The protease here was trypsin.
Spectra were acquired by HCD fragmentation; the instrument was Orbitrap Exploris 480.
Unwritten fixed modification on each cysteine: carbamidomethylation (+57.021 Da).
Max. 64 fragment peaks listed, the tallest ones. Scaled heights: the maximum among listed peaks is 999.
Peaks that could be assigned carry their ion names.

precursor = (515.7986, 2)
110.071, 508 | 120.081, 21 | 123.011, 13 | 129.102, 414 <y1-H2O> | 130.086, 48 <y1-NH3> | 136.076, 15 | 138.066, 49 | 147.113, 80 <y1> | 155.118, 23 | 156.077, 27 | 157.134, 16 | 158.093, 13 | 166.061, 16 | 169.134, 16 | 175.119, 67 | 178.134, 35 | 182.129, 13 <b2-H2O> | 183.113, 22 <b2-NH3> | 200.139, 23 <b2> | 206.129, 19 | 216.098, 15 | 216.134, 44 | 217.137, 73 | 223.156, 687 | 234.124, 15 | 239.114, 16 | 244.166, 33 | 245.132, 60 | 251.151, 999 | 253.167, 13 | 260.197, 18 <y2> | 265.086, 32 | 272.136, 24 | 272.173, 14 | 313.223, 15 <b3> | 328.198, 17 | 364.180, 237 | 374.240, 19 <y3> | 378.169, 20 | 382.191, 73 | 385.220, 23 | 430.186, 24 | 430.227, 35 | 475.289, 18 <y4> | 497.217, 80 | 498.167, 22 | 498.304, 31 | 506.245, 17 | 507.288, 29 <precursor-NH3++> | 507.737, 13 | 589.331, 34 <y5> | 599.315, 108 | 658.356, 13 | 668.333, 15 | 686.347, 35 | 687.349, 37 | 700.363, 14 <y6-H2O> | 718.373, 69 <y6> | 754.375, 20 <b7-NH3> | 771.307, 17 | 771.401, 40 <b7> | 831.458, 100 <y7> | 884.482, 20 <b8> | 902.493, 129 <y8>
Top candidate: KAIENTNIK [probable]
Molecular formula: C44H79N13O15
Calculated monoisotopic mass: 1029.5819 Da
Share of listed intensity explained: 23%
Bonds covered: 8 of 8